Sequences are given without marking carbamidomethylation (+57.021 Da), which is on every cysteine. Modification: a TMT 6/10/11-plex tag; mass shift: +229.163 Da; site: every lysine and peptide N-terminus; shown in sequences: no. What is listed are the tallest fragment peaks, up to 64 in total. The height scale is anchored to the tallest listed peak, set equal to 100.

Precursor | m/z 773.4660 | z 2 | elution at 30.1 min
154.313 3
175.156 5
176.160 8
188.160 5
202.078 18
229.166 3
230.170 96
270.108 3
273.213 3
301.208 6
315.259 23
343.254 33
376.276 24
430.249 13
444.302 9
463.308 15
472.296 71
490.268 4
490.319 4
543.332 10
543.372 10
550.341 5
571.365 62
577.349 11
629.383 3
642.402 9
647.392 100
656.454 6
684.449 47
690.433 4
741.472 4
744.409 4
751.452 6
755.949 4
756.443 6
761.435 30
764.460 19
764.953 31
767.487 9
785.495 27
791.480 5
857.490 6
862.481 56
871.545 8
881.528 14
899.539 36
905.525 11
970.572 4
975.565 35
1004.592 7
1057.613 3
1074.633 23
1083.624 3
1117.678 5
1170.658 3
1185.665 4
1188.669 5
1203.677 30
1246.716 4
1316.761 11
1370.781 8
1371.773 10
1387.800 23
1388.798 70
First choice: IEVITNPSSK (confidence 99%)
Modified residues: only the fixed ones | Calculated monoisotopic mass: 1544.9180 Da | Precursor error: -0.3 ppm | Bond coverage: 9 of 9 | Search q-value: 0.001
Labelled peaks: 376.276 y1, 463.308 y2, 550.341 y3, 647.392 y4, 761.435 y5, 862.481 y6, 975.565 y7, 1074.633 y8, 1203.677 y9, 343.254 b1, 472.296 b2, 571.365 b3, 684.449 b4, 785.495 b5, 899.539 b6, 1083.624 b8, 1170.658 b9, 629.383 y4-H2O, 744.409 y5-NH3, 1057.613 y8-NH3, 1185.665 y9-H2O, 767.487 b5-H2O, 881.528 b6-H2O, 315.259 a1, 444.302 a2, 543.372 a3, 656.454 a4, 871.545 a6, 764.460 precursor-H2O++, 764.953 precursor-NH3++, 230.170 tag ion

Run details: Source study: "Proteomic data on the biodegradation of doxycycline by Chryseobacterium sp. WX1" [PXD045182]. Source organism: Chryseobacterium sp. P567. Recorded for this sample: strain: WX1; material: cells; time: 24 h; medium: doxycycline degradation medium. Proteolytic enzyme: trypsin. Acquired on Orbitrap Exploris 480 with HCD.